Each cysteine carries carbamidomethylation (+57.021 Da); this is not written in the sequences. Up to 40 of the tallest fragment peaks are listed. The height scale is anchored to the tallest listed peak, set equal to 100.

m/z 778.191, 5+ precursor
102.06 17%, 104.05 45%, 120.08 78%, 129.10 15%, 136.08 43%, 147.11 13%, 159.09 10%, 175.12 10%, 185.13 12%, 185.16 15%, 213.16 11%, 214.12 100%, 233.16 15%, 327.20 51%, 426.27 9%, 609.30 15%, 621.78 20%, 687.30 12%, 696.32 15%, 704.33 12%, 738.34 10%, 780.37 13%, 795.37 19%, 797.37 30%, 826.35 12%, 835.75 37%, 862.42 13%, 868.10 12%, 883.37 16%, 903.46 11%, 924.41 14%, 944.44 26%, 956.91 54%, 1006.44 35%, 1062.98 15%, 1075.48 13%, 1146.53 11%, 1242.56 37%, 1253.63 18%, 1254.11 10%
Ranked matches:
* KYQKPIIQSEYGAETIAGFHQDPPLMFTEEYQK (prob. 90%)
Mods: none | Chemical formula: C178H264N42O54S | Monoisotopic mass: 3885.8924 Da | Share of listed intensity explained: 37% | Protein's organism: Homo sapiens
Assignments: 120.08 is Imm-F, 104.05 is Imm-M, 136.08 is Imm-Y, 835.75 is b22+++, 797.37 is y6, 944.44 is y7, 102.06 is Imm-E, 129.10 is y1-H2O, 696.32 is y5, 1075.48 is y8, 147.11 is y1, 868.10 is b23+++

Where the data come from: Sampled organism(s): Homo sapiens. Conditions of this sample: material: FFPE prostate tissue; method: super-SILAC spike-in, SAX fractionation, Q Exactive. Enzymatic digestion was performed using trypsin. MS/MS fragmentation: HCD.